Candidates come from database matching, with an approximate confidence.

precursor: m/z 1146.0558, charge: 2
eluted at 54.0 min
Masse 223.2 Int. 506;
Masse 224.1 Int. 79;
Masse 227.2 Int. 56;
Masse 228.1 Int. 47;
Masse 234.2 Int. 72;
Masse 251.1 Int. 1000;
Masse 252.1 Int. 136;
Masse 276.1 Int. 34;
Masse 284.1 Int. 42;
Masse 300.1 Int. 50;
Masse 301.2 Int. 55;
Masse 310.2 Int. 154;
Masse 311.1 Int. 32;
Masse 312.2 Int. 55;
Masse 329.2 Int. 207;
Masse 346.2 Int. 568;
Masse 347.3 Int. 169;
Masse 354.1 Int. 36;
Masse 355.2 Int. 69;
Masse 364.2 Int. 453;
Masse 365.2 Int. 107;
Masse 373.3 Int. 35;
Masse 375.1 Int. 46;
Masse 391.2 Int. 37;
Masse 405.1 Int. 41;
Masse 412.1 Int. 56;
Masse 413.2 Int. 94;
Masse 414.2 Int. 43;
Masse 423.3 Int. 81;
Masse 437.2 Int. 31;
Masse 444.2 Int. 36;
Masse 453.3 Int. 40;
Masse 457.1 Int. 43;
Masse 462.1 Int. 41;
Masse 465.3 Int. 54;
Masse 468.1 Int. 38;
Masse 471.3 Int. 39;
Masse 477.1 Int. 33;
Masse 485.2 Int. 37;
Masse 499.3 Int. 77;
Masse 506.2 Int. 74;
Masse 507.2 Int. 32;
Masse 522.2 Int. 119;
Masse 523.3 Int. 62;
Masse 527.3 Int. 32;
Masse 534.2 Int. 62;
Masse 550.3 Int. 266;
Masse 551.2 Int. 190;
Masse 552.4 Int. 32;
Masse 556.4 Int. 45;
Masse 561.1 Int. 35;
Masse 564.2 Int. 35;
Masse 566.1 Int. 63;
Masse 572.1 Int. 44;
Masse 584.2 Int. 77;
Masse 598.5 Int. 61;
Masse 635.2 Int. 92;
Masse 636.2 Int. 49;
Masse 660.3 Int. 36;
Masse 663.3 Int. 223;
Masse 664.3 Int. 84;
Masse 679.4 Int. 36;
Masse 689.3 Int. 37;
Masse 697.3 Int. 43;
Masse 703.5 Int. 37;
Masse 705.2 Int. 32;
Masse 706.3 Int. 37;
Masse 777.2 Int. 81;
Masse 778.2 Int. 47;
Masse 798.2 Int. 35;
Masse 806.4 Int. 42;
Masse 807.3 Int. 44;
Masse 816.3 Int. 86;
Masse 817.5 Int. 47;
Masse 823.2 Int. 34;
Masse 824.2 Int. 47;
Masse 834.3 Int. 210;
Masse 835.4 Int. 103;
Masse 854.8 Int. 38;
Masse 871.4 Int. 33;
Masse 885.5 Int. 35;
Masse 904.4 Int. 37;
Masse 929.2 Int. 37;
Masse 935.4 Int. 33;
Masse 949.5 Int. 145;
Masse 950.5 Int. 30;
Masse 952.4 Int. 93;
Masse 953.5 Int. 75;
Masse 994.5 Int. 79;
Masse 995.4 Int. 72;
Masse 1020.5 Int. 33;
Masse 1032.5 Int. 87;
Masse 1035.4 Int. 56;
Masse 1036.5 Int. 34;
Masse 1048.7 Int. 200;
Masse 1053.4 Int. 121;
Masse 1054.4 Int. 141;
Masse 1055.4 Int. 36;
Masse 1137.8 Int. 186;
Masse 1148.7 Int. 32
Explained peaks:
ion	m/z
b2	251.1
b3-H2O	346.2
a2	223.2
b3	364.2
b4	550.3
b5	663.3
y7	834.3
y4	551.2
precursor-NH3²⁺	1137.8
y2	310.2
b8	1053.4
a4	522.2
b3 iso1	365.2
y7 iso1	835.4
b7	952.4
y7-H2O	816.3
b5 iso1	664.3
y3	423.3
y6	777.2
y8	994.5
y4-NH3	534.2
b8-H2O	1035.4
y7-H2O iso1	817.5
y6 iso1	778.2
b8-H2O iso1	1036.5
y4 iso1	552.4
Possible sequences:
* HLLWIC(cam)ETPFC(cam)GPEQLYK - 99%
Molecular formula: C106H155N25O28S2
Matched intensity: 54%
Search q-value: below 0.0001
Source protein: Asparagine synthetase [glutamine-hydrolyzing] 2 (asnH, P42113)
Taxon: Bacillus subtilis
Order taken from the database: H1-L2, C6-E7, P9-F10, P13-E14, Y17-K18

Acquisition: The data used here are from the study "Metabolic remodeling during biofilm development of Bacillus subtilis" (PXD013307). The sample was prepared from Bacillus subtilis subsp. subtilis NCIB 3610 = ATCC 6051 = DSM 10. Sample details: strain: NCIB 3610; material: pellicle biofilm cells; time: 32 h. enzyme=trypsin. How were the ions fragmented? By HCD. Fragment tolerance: 0.5 m/z.